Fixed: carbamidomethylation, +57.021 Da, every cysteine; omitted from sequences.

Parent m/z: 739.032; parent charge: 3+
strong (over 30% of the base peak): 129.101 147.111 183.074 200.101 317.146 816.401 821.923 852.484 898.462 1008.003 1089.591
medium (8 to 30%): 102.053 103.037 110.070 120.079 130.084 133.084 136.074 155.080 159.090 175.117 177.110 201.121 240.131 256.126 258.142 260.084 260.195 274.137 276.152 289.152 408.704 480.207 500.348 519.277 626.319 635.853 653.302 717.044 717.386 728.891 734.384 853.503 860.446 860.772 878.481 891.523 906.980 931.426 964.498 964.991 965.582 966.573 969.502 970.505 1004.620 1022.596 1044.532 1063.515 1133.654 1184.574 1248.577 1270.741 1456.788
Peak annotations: 175.117: y1, 500.348: y4, 891.523: y7, 1004.620: y8, 1133.654: y9, 635.853: y10++, 1456.788: y12, 728.891: y12++, 821.923: y13++, 878.481: y14++, 906.980: y15++, 964.498: y16++, 1008.003: y17++, 200.101: b2, 898.462: y15-NH3++, 1063.515: y18-NH3++, 183.074: b2-NH3, 653.302: b12-H2O++, 260.084: int SDG, 102.053: immonium E, 110.070: immonium H, 136.074: immonium Y, 159.090: immonium W
Candidate: AQSDGIWGEHEIDYILLVR with an M+1 precursor (0.90)
Elemental formula: C100H152N26O31; Monoisotopic mass: 2213.1117 Da; Explained intensity: 39%; Bond coverage: 12 of 18

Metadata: This one is from Homo sapiens. Proteolysis was carried out with trypsin. Ion dissociation was performed by HCD.